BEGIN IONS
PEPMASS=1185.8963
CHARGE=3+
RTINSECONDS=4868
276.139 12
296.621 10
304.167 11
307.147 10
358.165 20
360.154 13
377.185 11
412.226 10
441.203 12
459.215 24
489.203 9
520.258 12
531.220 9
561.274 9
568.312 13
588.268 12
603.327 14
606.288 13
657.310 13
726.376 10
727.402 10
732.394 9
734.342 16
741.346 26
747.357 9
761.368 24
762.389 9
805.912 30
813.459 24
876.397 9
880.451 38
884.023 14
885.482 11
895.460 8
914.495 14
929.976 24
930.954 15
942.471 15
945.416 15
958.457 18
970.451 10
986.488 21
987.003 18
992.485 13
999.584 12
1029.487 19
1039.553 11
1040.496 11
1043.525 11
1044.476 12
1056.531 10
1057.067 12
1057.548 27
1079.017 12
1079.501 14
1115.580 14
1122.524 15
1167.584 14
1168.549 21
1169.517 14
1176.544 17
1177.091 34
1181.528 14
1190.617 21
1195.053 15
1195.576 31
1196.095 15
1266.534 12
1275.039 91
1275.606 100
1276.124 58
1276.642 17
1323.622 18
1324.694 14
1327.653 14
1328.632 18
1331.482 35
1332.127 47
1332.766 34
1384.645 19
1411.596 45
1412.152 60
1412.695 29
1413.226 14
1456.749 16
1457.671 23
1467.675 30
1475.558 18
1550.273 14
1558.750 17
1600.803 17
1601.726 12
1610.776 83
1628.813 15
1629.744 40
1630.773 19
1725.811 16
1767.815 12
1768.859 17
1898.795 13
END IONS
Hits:
#1 VEETFQC(+57.02)IC(+57.02)C(+57.02)QELVFRPITTVC(+57.02)QHNVC(+57.02)K (prob. 90%)
Chemical formula: C150H239N43O47S5; Share of listed intensity explained: 11%; Bonds covered: 11 of 27; Taxon: Homo sapiens; Precursor neutral mass: 3554.667 Da
Fragment matches: 307.147 [y2] | 358.165 [b3] | 441.203 [b4-H2O] | 459.215 [b4] | 520.258 [y4] | 588.268 [b5-H2O] | 606.288 [b5] | 657.310 [y5] | 734.342 [b6] | 880.451 [y14++] | 929.976 [y15++] | 945.416 [y7] | 1044.476 [y8]

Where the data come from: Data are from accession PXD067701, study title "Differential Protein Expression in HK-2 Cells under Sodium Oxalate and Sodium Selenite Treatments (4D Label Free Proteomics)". The sample material stems from Homo sapiens. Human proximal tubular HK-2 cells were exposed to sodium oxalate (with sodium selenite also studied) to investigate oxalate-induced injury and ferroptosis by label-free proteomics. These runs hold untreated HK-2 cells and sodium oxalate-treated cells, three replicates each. Recorded for this sample: strain: HK-2; material: cells. Cleavage enzyme: trypsin. Peptides were fragmented with HCD and the spectra were recorded on Q Exactive.